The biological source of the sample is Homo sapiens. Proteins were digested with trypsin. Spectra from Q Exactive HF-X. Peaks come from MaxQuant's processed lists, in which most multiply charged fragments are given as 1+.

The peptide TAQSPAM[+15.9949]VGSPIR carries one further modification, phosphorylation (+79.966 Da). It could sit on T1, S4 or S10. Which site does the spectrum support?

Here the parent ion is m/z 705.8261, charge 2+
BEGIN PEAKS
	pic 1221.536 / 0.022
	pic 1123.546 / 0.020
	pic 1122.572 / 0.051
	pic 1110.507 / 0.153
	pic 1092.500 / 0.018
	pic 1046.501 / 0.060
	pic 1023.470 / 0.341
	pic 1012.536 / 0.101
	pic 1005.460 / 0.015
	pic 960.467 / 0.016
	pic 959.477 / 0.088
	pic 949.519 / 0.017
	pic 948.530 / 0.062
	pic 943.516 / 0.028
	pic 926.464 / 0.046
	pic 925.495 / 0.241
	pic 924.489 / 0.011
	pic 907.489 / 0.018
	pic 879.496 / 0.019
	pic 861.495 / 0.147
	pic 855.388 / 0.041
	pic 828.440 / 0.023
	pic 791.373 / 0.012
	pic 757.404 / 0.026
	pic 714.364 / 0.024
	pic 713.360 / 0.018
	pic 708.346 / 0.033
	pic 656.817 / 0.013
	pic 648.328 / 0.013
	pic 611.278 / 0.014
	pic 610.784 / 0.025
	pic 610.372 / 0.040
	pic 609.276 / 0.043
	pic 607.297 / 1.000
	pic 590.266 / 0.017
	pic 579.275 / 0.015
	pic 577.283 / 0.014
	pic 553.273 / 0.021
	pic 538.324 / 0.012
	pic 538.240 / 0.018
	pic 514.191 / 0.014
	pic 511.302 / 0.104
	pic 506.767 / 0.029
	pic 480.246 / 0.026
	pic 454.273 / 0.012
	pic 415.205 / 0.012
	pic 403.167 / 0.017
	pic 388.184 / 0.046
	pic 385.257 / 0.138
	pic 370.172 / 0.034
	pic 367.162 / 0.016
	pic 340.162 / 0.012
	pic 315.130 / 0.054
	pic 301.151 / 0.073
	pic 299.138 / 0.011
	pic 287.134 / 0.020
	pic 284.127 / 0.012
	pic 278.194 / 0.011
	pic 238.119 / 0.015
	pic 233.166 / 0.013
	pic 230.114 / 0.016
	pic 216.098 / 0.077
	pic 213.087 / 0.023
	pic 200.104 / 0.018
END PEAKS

It is on S10, making the peptide TAQSPAM[+15.9949]VGS[+79.9663]PIR. What is seen for b4 at 388.184, y5 at 609.276 and y9 at 1023.470 fits S10 and does not fit S4. The modification must be on S10, not on T1, to fit b3 at 301.151, y9 at 1023.470 and y10 at 1110.507.

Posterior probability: 99%
Assigned peaks:
200.104	internal-AQ
216.098	internal-QS
284.127	b3-17
287.134	internal-AQS
301.151	b3
370.172	b4-18
385.257	y3
388.184	b4
403.167	internal-SPAM[+15.9949]
415.205	internal-PAM[+15.9949]V
454.273	y4-98
506.767	y10-98^2
511.302	y5-98
609.276	y5
610.372	y6-98
610.784	y11-18^2
611.278	y11-17^2
708.346	y6
757.404	y7-98
828.440	y8-98
855.388	y7
925.495	y9-98
959.477	y9-64
1005.460	y9-18
1012.536	y10-98
1023.470	y9
1046.501	y10-64
1092.500	y10-18
1110.507	y10
1221.536	y11-17